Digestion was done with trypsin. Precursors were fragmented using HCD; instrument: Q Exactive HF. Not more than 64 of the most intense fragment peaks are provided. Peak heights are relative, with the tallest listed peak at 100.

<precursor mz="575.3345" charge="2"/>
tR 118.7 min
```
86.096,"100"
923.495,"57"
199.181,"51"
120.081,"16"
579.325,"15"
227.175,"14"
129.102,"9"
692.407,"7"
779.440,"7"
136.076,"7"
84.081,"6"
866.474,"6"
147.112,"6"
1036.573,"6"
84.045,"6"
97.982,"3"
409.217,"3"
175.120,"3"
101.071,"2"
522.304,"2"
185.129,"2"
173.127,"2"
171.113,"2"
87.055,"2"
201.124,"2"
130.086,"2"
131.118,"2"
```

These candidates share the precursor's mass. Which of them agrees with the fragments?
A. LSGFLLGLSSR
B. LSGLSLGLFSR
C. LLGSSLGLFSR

Answer: C

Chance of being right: 0.99
Interpreted peaks:
86.096: Imm-L/I
120.081: Imm-F
171.113: internal-LG
173.127: internal-SL-CO
175.120: y1
199.181: a2
201.124: internal-SL
227.175: b2
409.217: y3
522.304: y4
579.325: y5
692.407: y6
779.440: y7
866.474: y8
923.495: y9
1036.573: y10